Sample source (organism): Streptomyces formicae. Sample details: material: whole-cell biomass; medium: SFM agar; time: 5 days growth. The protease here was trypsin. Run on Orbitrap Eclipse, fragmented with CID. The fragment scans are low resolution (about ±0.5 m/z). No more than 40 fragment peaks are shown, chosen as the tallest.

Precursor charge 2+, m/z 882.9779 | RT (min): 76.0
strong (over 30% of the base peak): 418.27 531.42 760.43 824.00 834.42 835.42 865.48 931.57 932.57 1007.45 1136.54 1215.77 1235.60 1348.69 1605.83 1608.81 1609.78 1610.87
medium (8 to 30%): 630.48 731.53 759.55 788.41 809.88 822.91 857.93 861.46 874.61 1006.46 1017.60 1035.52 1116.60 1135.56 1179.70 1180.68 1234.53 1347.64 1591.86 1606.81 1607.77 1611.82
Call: (tmtpro)-LIVEGDFTPAGGER
Probability: 99%
PTMs: a TMTpro tag on the N-terminus
Theoretical neutral mass: 1763.9379 Da
Precursor error: +1.9 ppm
Protein: Transcriptional regulator AglR, LacI family (KY5_7067, A0A291QKV8)
Residues: 228-241
Observed mass: 1763.941 Da
Labelled peaks:
y8: 834.42
y10 +GD: 1006.46
y11 +E: 1135.56
y12 +V: 1234.53
y13 +I: 1347.64
b2 +(tmtpro)-LI: 531.42
b3 +V: 630.48
b4 +E: 759.55
b6 +GD: 931.57
b8 +FT: 1179.70
a4: 731.53
a5: 788.41
y4 or b1: 418.27